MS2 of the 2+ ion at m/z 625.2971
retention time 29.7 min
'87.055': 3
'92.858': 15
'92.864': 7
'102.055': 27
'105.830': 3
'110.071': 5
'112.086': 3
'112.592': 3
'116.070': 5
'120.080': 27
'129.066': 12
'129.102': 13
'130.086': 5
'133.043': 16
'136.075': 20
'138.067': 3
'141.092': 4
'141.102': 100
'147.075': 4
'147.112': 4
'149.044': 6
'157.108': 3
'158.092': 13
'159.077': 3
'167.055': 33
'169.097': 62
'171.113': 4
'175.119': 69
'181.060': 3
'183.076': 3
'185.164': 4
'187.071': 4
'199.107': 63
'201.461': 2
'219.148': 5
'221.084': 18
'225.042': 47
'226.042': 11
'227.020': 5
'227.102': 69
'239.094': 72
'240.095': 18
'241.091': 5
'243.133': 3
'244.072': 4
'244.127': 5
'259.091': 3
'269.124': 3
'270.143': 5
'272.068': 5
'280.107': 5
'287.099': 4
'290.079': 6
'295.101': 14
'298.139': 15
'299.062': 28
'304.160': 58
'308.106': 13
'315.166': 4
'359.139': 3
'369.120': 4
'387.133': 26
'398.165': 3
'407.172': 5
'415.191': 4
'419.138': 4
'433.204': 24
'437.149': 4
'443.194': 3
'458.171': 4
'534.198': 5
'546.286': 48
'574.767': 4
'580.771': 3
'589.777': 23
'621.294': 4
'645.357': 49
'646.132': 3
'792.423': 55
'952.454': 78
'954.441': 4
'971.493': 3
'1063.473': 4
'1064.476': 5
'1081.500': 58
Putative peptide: APEC[Carbamidomethyl]FVIEER
How sure: 0.99
Modified residues: carbamidomethylation on C4; Calculated mass: 1248.5809 Da; Precursor error: -1.0 ppm; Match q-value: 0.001; Order taken from the database: none
Assigned peaks: 141.102 a2, 952.454 y7, 175.119 y1, 227.102 int PE, 199.107 int PE-CO, 169.097 b2, 304.160 y2, 1081.500 y8, 792.423 y6, 645.357 y5, 546.286 y4, 120.080 F immonium, 102.055 E immonium, 387.133 int PEC[Carbamidomethyl], 433.204 y3, 589.777 y9^2, 133.043 C(cam) immonium, 298.139 b3, 308.106 int C[Carbamidomethyl]F, 158.092 y1-NH3, 290.079 int EC[Carbamidomethyl], 272.068 int EC[Carbamidomethyl]-H2O, 407.172 int C[Carbamidomethyl]FV, 1064.476 y8-NH3, 270.143 a3, 534.198 int PEC[Carbamidomethyl]F, 419.138 int EC[Carbamidomethyl]F-H2O, 369.120 int PEC[Carbamidomethyl]-H2O, 437.149 int EC[Carbamidomethyl]F, 458.171 b4, 415.191 y3-H2O, 243.133 int IE, 112.086 R-NH3 immonium, 580.771 y9-H2O^2, 259.091 int EE, 157.108 y1-H2O

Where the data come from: Recorded for this sample: organism: bioreactor microbial community (Methylocystis, Pseudoxanthomonas, Meiothermus); treatment: methane with selenate as electron acceptor. Protein cleavage by trypsin. Fragmentation was carried out by HCD, with Q Exactive Plus as the instrument.